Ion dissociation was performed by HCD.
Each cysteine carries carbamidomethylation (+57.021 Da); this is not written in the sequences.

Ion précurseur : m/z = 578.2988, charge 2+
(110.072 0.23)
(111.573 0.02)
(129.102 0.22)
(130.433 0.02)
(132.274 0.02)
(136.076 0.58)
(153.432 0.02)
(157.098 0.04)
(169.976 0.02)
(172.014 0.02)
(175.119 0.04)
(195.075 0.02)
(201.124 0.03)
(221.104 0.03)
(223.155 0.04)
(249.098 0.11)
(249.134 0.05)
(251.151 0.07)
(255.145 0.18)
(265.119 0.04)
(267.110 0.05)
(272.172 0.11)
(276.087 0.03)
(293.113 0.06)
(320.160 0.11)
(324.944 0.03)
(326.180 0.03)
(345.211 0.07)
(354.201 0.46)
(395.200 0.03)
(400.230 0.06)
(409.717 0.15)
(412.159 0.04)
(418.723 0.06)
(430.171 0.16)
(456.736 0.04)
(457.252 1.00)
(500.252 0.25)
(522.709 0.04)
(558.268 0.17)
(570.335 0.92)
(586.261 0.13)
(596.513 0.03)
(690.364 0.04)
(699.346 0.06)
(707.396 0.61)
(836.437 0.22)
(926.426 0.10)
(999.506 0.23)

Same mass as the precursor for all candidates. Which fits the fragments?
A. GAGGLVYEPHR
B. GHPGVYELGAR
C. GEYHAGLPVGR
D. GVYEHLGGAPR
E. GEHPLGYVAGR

D - GVYEHLGGAPR. Matched b and y ions per candidate: 2 for A, 1 for B, 1 for C, 15 for D and 1 for E.

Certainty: firm
Fragment annotation: {"110.072": "imm(H)", "129.102": "a2+", "136.076": "imm(Y)", "157.098": "b2+", "175.119": "y1+", "223.155": "int. HL-CO", "249.098": "int. EH-H2O", "251.151": "int. HL", "255.145": "y2-NH3+", "265.119": "int. YE-CO", "267.110": "int. EH", "272.172": "y2+", "293.113": "int. YE", "320.160": "b3+", "326.180": "y3-NH3+", "354.201": "y7++", "400.230": "y4+", "409.717": "y8-H2O++", "412.159": "int. YEH-H2O", "418.723": "y8++", "430.171": "int. YEH", "457.252": "y5+", "500.252": "y9++", "558.268": "a5+", "570.335": "y6+", "586.261": "b5+", "690.364": "y7-NH3+", "699.346": "b6+", "707.396": "y7+", "836.437": "y8+", "999.506": "y9+"}